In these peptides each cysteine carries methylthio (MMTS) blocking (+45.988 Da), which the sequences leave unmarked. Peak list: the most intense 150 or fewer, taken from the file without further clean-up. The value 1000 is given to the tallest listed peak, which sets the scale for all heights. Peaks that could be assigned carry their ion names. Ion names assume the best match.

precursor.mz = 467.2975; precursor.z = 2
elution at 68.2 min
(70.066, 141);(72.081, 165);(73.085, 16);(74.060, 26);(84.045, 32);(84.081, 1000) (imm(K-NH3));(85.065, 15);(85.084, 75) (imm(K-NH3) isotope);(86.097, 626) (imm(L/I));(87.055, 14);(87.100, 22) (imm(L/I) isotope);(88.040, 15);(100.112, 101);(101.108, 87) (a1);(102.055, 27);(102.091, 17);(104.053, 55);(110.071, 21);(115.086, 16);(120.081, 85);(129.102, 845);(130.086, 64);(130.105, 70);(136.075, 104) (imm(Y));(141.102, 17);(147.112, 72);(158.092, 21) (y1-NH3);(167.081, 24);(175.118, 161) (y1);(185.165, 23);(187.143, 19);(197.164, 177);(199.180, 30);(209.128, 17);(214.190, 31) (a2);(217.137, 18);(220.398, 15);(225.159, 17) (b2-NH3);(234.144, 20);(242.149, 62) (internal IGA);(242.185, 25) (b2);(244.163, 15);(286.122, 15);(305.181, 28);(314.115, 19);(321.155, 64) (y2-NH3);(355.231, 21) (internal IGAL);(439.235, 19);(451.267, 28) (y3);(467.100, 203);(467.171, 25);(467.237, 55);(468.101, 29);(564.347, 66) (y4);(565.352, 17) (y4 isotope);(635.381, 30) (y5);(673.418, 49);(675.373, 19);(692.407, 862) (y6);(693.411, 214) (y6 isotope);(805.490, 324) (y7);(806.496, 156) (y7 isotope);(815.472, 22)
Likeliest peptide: KIGALLYR
Posterior probability: 0.99
PTMs: none; Molecular formula: C44H76N12O10; Theoretical neutral mass: 932.5807 Da; Mass error: -0.3 ppm; Explained intensity: 60%; Bonds covered: 6 of 7; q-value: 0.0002; Source protein: Clathrin heavy chain (CHC1, P22137); Protein positions: 1515-1522; Taxon: Saccharomyces cerevisiae; Neutral mass: 932.580 Da; Order not shown by the fragments: L6-Y7

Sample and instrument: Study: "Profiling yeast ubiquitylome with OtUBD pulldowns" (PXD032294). The biological material was derived from Saccharomyces cerevisiae. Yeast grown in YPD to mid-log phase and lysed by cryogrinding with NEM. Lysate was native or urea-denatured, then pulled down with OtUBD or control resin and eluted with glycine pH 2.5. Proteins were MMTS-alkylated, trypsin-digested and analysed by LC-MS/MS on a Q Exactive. Conditions of this sample: material: whole cell lysate, affinity pulldown eluate; medium: YPD; time: mid-exponential phase. Digested with trypsin. Acquisition was done on Q Exactive.